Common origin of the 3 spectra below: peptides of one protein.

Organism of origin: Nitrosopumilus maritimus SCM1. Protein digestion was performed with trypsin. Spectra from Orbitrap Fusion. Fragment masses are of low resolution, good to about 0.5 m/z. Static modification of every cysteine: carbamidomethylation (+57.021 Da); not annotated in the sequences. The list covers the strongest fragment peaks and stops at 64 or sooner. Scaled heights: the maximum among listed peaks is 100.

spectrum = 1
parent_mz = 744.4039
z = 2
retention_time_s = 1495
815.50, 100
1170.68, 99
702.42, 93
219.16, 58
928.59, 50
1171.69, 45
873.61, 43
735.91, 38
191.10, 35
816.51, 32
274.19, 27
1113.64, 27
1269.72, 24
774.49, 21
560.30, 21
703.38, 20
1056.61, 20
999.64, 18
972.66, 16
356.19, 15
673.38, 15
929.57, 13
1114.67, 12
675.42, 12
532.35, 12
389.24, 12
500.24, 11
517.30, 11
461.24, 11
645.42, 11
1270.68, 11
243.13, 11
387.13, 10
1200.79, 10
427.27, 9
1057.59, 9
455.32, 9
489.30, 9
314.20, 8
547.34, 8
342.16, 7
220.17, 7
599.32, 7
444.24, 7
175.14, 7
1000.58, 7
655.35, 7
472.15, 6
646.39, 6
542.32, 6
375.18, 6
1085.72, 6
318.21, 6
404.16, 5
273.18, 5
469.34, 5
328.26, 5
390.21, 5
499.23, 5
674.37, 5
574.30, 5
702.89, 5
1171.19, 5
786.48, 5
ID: AFVGGGAIIGQQDVR
Assignment confidence: high
Identified fragments: 175.14 is y1 | 274.19 is y2 | 389.24 is y3 | 517.30 is y4 | 645.42 is y5 | 702.42 is y6 | 815.50 is y7 | 928.59 is y8 | 999.64 is y9 | 1056.61 is y10 | 1113.64 is y11 | 1170.68 is y12 | 1269.72 is y13 | 219.16 is b2 | 318.21 is b3 | 375.18 is b4 | 489.30 is b6 | 560.30 is b7 | 673.38 is b8 | 786.48 is b9 | 499.23 is y4-H2O | 542.32 is b7-H2O | 655.35 is b8-H2O | 191.10 is a2 | 404.16 is a5 | 461.24 is a6 | 532.35 is a7 | 500.24 is y4-NH3 or y9++ | 674.37 is b8 iso1 | 816.51 is y7 iso1 | 929.57 is y8 iso1 | 1000.58 is y9 iso1 | 1057.59 is y10 iso1 | 1114.67 is y11 iso1 | 1270.68 is y13 iso1

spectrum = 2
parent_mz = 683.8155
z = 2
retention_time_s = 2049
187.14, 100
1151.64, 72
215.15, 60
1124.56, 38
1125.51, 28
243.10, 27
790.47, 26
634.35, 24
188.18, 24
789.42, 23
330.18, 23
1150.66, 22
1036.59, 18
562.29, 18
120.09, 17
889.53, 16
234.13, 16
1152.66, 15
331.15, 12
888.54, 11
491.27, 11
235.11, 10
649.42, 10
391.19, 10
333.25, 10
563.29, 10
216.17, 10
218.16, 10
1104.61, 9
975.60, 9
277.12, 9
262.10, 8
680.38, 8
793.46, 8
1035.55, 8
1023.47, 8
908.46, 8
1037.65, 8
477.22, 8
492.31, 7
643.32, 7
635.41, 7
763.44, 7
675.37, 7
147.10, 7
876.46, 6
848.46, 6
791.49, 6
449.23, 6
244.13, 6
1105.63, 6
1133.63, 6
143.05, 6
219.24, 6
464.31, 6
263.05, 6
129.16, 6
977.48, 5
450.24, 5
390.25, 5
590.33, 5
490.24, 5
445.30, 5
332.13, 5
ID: LETDDLSEMWK
Assignment confidence: high
Identified fragments: 147.10 is y1 | 333.25 is y2 | 464.31 is y3 | 680.38 is y5 | 793.46 is y6 | 908.46 is y7 | 1023.47 is y8 | 1124.56 is y9 | 243.10 is b2 | 129.16 is y1-H2O | 215.15 is a2 | 1125.51 is y9 iso1

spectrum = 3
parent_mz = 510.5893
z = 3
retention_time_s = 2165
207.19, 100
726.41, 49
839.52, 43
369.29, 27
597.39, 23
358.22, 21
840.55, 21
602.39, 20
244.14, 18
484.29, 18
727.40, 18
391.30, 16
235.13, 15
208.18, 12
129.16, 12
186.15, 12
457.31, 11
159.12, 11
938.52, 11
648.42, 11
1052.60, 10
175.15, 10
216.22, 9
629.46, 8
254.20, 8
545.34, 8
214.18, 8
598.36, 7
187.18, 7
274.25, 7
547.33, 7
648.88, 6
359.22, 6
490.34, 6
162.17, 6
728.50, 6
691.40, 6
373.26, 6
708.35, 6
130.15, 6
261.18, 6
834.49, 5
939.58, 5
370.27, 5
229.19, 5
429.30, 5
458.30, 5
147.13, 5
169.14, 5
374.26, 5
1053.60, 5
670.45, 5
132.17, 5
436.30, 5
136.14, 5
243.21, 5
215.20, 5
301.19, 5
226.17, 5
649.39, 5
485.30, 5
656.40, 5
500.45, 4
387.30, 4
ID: SFGWNVIEIDGHR
Assignment confidence: high
Identified fragments: 175.15 is y1 | 369.29 is y3 | 484.29 is y4 | 597.39 is y5 | 726.41 is y6 | 839.52 is y7 | 938.52 is y8 | 1052.60 is y9 | 648.42 is y11++ | 235.13 is b2 | 691.40 is b6 | 708.35 is y6-H2O | 274.25 is b3-H2O | 207.19 is a2 | 159.12 is imm. W | 370.27 is y3 iso1 | 485.30 is y4 iso1 | 598.36 is y5 iso1 | 727.40 is y6 iso1 | 840.55 is y7 iso1 | 939.58 is y8 iso1 | 1053.60 is y9 iso1

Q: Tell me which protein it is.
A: Ribulose-phosphate 3-epimerase (Nmar_0299, A9A411).

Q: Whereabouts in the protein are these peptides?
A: LETDDLSEMWK (195-205), SFGWNVIEIDGHR (218-230), AFVGGGAIIGQQDVR (484-498).

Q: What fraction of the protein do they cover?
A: 39 out of 555 residues (7%).